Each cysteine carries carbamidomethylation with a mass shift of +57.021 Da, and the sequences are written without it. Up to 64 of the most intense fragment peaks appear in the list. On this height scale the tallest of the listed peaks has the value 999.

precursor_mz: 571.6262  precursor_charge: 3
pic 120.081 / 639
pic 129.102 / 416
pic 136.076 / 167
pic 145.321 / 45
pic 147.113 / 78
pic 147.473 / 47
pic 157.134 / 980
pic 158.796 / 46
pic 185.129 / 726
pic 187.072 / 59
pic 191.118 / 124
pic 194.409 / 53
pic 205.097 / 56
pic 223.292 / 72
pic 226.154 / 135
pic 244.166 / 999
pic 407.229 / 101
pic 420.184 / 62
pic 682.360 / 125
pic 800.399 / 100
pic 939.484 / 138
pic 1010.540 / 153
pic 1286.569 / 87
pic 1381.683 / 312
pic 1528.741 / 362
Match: IAFGENAAKEFQYPK, 99%
Molecular formula: C80H117N19O23
Precursor error: -0.1 ppm
Explained intensity: 91%
Bonds covered: 9 of 14
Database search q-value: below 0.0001
Organism: Nitrososphaera viennensis
Measured neutral mass: 1711.857 Da
Identified fragments:
120.081: imm(F)
129.102: y1-H2O
136.076: imm(Y)
147.113: y1
157.134: a2
185.129: b2
187.072: int GE
205.097: int FG
226.154: y2-H2O
244.166: y2
407.229: y3
682.360: y5
800.399: y14^2
939.484: y7
1010.540: y8
1381.683: y12
1528.741: y13

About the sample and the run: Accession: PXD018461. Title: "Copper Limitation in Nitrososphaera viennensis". Derived from Nitrososphaera viennensis EN76. Proteins were proteolysed with trypsin. Data were collected on Q Exactive Plus. Charge deconvolution was applied to those fragments whose charge was readable.